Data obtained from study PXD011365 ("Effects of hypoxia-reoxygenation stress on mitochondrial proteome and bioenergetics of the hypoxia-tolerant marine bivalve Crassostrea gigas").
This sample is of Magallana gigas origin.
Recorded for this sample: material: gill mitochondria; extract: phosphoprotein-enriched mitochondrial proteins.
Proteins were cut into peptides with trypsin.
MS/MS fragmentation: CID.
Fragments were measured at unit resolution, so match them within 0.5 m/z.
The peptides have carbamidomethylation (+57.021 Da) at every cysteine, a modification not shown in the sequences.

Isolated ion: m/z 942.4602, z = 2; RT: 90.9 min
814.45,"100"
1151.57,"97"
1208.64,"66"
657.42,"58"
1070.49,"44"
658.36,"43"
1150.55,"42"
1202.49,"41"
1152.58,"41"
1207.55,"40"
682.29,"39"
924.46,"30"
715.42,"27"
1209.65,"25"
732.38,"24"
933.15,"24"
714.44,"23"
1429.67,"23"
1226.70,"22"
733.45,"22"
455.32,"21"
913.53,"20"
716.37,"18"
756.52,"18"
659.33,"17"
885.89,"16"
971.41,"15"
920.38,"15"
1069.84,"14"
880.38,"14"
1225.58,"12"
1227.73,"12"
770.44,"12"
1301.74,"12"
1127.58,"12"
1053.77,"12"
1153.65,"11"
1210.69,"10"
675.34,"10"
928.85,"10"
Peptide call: (+42.01)-AQNVQVCEVPQEVVDK [0.90]
Chemical formula: C79H130N22O29S; Precursor mass error: -1.9 ppm; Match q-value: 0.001; Observed mass: 1882.906 Da; Order taken from the database: Q2-V4, C7-E8, P10-K16
Identified fragments: 814.45 -> y7, 1070.49 -> b9, 1150.55 -> b10-NH3, 1202.49 -> y10, 682.29 -> b6, 715.42 -> y12 2+, 1429.67 -> y12, 455.32 -> b4, 913.53 -> y8, 885.89 -> y15 2+, 971.41 -> b8, 1301.74 -> y11